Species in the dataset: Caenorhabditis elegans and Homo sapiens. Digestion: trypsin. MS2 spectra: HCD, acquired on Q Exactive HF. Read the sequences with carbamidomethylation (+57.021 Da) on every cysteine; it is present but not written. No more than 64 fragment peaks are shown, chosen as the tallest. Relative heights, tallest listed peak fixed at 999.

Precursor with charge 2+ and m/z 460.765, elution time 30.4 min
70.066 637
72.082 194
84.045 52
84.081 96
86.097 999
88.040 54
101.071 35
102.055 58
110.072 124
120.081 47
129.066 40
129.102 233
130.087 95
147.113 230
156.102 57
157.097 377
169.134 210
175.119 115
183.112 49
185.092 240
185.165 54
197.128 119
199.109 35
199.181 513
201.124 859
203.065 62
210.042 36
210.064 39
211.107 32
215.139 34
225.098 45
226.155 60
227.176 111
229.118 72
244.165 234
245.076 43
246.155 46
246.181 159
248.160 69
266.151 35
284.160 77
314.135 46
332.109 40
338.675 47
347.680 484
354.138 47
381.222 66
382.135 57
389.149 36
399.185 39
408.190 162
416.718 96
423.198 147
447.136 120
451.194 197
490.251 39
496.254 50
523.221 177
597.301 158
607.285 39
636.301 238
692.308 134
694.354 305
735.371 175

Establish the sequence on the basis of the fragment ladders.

Converting the precursor at m/z 460.765 (2+) to neutral mass gives 919.515 Da.

y ions, from the C-terminus, starting at water plus a proton (19.018):
y1 147.113: +128.095 = K
y2 244.165: +97.052 = P
y3 381.222: +137.057 = H
y4 496.254: +115.032 = D
y5 597.301: +101.047 = T
y6 694.354: +97.053 = P
Subtracting the last y ion from MH+: 226.17 = a mass that would fit L/I + L/I

These singly charged ions give only part of the sequence: {226.17}PTDHPK.

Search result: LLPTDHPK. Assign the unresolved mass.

LL weighs 226.168, for the gap of 226.17.
Total: 919.513 Da calculated, 919.515 Da from the precursor.

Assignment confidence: almost certain
Ion assignments: 70.07 = imm P, 84.08 = imm K-NH3, 86.10 = imm L/I, 88.04 = imm D, 110.07 = imm H, 129.10 = y1-H2O, 130.09 = y1-NH3, 147.11 = y1, 199.11 = internal-PT, 199.18 = a2, 226.16 = y2-H2O, 227.18 = b2, 244.17 = y2, 314.14 = internal-PTD, 338.68 = y6-H2O++, 347.68 = y6++, 381.22 = y3, 451.19 = internal-PTDH, 496.25 = y4, 597.30 = y5, 694.35 = y6
Probably co-isolated: SPVIDCTK (2+, m/z 460.23): 185.09 = b2, 248.16 = y2, 284.16 = b3, 408.19 = y3, 523.22 = y4, 636.30 = y5, 735.37 = y6